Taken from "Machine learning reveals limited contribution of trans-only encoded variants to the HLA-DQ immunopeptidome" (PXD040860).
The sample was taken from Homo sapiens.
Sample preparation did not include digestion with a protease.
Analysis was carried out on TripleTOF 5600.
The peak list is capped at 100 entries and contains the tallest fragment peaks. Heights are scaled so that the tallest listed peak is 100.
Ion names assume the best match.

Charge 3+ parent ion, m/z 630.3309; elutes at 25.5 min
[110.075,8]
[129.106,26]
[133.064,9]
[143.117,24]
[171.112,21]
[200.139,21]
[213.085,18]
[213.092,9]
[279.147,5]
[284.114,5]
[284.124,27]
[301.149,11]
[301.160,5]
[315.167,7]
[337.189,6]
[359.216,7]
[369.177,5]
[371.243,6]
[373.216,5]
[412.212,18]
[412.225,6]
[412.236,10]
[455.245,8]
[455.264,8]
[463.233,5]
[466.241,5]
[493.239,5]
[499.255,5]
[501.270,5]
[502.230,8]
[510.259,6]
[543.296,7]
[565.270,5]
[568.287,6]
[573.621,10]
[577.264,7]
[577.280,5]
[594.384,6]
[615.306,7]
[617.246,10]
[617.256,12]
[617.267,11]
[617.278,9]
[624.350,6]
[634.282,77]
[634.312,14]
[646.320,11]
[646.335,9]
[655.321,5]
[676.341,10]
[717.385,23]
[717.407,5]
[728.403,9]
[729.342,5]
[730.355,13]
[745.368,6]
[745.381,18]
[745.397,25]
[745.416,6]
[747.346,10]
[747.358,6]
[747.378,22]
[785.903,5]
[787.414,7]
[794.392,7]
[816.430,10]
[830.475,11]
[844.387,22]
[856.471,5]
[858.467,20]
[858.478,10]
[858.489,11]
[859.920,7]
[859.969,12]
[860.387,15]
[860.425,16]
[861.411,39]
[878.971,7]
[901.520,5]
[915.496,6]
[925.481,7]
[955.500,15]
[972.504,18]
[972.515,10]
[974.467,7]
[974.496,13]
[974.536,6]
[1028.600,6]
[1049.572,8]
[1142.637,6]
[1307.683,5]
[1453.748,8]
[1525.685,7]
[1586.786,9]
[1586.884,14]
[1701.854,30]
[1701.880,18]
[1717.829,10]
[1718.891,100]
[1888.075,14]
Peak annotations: {"133.064": "y1", "577.264": "y5", "634.282": "y6", "747.358": "y7", "861.411": "y8", "974.496": "y9", "1307.683": "y12", "1718.891": "y16", "859.920": "y16^2", "171.112": "b2", "816.430": "b8", "915.496": "b9", "1028.600": "b10", "1142.637": "b11", "878.971": "b17^2", "617.256": "y6-NH3", "729.342": "y7-H2O", "730.355": "y7-NH3", "844.387": "y8-NH3", "745.381": "y14-NH3^2", "1701.854": "y16-NH3", "143.117": "a2", "624.350": "parent-H2O^3", "284.124": "internal APD", "301.149": "internal GKD", "315.167": "internal DAK", "412.225": "internal PDAK", "499.255": "internal PDAKS", "646.320": "internal PDAKSF"}
Likeliest peptide: VAPDAKSFVLNLGKDSNN, high
Error: +1.0 ppm
Matched intensity: 43%
Bonds covered: 9 of 17
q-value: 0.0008
Observed mass: 1887.971 Da
Order not shown by the fragments: V1-A2, P3-K6, S7-F8, K14-N17